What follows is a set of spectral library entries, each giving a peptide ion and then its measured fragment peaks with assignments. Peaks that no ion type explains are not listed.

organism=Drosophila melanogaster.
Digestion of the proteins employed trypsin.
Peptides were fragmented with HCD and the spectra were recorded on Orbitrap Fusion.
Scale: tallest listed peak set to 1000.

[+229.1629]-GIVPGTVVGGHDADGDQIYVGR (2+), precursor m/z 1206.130
110.0711 | 49 [immonium H] / 175.1184 | 121 [y1] / 230.1692 | 129 [tag ion] / 232.1400 | 81 [y2] / 238.1178 | 35 [int PGT-H2O]
256.1287 | 37 [int PGT] / 287.1898 | 251 [b1] / 331.2081 | 58 [y3] / 355.1966 | 57 [int VPGT] / 367.1350 | 39 [int GGHD]
372.2802 | 483 [a2] / 400.2750 | 1000 [b2] / 471.3487 | 245 [a3] / 494.2706 | 94 [y4] / 499.3437 | 772 [b3]
607.3556 | 37 [y5] / 653.4172 | 65 [b5] / 718.3863 | 35 [y6-NH3] / 726.4708 | 44 [a6] / 735.4134 | 502 [y6]
754.4668 | 99 [b6] / 820.3937 | 70 [y16-H2O^2] / 825.5372 | 42 [a7] / 838.9249 | 50 [b16^2] / 853.5342 | 74 [b7]
907.4614 | 620 [y8] / 952.6030 | 75 [b8] / 1009.6223 | 38 [b9] / 1093.5244 | 273 [y10] / 1208.5536 | 69 [y11]
1209.5521 | 84 [y11+i] / 1345.6062 | 44 [y12] / 1402.6321 | 48 [y13] / 1403.6321 | 75 [y13+i] / 1459.6581 | 117 [y14]
1460.6595 | 172 [y14+i] / 1657.7816 | 47 [y16] / 1912.9075 | 87 [y19]
Match probability: 99%

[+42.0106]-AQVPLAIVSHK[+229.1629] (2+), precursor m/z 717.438
110.0713 | 26 [immonium H] / 114.0548 | 370 [b1] / 157.1334 | 27 [int LA-CO] / 183.1489 | 93 [int PL-CO] / 185.1282 | 47 [int LA]
197.1279 | 25 [int VP] / 211.1437 | 166 [int PL] / 214.1182 | 102 [a2] / 230.1696 | 307 [tag ion] / 242.1131 | 1000 [b2]
282.1807 | 360 [int PLA] / 313.1868 | 25 [a3] / 341.1813 | 169 [b3] / 376.2751 | 343 [y1] / 381.2491 | 28 [int VPLA]
395.2649 | 108 [int PLAI] / 438.2341 | 51 [b4] / 442.2819 | 42 [y6^2] / 494.3337 | 27 [int PLAIV] / 498.8246 | 35 [y7^2]
513.3343 | 263 [y2] / 547.3485 | 63 [y8^2] / 582.3566 | 32 [y3-H2O] / 600.3660 | 413 [y3] / 699.4344 | 336 [y4]
812.5187 | 132 [y5] / 883.5553 | 156 [y6] / 996.6373 | 55 [y7] / 1093.6919 | 425 [y8]
Match probability: 99%

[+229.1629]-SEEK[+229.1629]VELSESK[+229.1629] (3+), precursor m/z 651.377
230.1695 | 1000 [tag ion] / 289.2063 | 49 [a1] / 317.2017 | 96 [b1] / 376.2749 | 167 [y1] / 418.2491 | 67 [a2]
446.2440 | 148 [b2] / 463.3071 | 300 [y2] / 466.7756 | 202 [b4^2] / 516.3096 | 156 [b5^2] / 547.2921 | 65 [a3]
575.2869 | 192 [b3] / 580.8312 | 648 [b6^2] / 592.3500 | 138 [y3] / 637.3740 | 160 [b7^2] / 645.3721 | 171 [precursor-H2O^3]
671.8839 | 51 [b8-H2O^2] / 679.3814 | 407 [y4] / 680.8880 | 110 [b8^2] / 689.4200 | 112 [y8^2] / 745.4106 | 162 [b9^2]
753.9410 | 95 [y9^2] / 788.9255 | 86 [b10^2] / 792.4654 | 327 [y5] / 818.4682 | 78 [y10^2] / 903.4982 | 63 [y6-H2O]
921.5082 | 307 [y6] / 932.5441 | 58 [b4] / 1020.5762 | 197 [y7] / 1160.6532 | 95 [b6]
Match probability: 99%

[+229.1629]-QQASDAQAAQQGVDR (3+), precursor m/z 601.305
115.0865 | 33 [int AA-CO] / 143.0812 | 42 [int AA] / 158.0923 | 45 [y1-NH3] / 159.0762 | 58 [int AS] / 175.1187 | 379 [y1]
186.0869 | 31 [int QG] / 187.0712 | 52 [int DA] / 200.1027 | 159 [int QA] / 203.0660 | 60 [int SD] / 230.1699 | 60 [tag ion]
256.0923 | 35 [int ASD-H2O] / 271.1399 | 46 [int AQA] / 273.1188 | 85 [y2-NH3] / 274.1031 | 48 [int ASD] / 290.1455 | 89 [y2]
342.6744 | 55 [y6-H2O^2] / 358.2284 | 182 [b1] / 389.2134 | 32 [y3] / 446.2354 | 264 [y4] / 458.2918 | 43 [a2]
486.2869 | 447 [b2] / 529.3292 | 48 [a3] / 556.2823 | 28 [y5-H2O] / 557.2683 | 111 [y5-NH3] / 557.3240 | 303 [b3]
574.2937 | 200 [y5] / 616.3608 | 29 [a4] / 626.3441 | 29 [b4-H2O] / 644.3558 | 151 [b4] / 684.3397 | 48 [y6-H2O]
685.3250 | 132 [y6-NH3] / 702.3521 | 217 [y6] / 741.3723 | 54 [b5-H2O] / 742.3537 | 38 [b5-NH3] / 759.3826 | 1000 [b5]
773.3892 | 362 [y7] / 802.4246 | 30 [a6] / 830.4203 | 293 [b6] / 844.4255 | 348 [y8] / 930.4836 | 46 [a7]
955.4577 | 58 [y9-NH3] / 958.4788 | 136 [b7] / 972.4833 | 55 [y9] / 1029.5146 | 46 [b8]
Match probability: 99%